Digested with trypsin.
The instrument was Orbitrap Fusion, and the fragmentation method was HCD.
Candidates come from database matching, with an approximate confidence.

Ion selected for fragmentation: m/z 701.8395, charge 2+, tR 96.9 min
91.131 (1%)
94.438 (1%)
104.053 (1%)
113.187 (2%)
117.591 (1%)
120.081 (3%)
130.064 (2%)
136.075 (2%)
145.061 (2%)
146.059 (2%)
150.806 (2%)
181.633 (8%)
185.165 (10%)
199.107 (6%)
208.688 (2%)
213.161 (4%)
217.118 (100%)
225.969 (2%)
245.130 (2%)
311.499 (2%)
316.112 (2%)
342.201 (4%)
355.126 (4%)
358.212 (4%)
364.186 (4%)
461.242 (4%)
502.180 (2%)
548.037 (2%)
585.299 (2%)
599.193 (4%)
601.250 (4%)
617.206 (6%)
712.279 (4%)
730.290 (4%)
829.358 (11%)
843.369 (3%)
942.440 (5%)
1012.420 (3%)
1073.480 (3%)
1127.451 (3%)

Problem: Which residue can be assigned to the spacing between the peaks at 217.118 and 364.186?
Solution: The gap comes to 147.068. The residue that fits is phenylalanine (F), residue mass 147.068.

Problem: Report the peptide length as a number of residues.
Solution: It contains 13 residues.

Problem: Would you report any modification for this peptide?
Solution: No reportable modification.

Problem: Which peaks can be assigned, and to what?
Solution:
mz,ion
217.118,y2+
364.186,y3+
461.242,y4+
213.161,b2+
342.201,b3+
585.299,b6+
829.358,b8+
942.440,b9+
199.107,y2-H2O+
185.165,a2+
245.130,int. PF
316.112,int. DAE
358.212,int. LPF
120.081,Imm-F

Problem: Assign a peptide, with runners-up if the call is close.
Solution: IVEGDAEDLPFPT (prob. 99%)

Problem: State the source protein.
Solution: 2-methyl-6-phytyl-1,4-hydroquinone methyltransferase, chloroplastic (VTE3, Q9LY74), residues 161 to 173 (not unique: other genes encoding it, 1).

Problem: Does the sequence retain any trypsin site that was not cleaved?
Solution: Zero.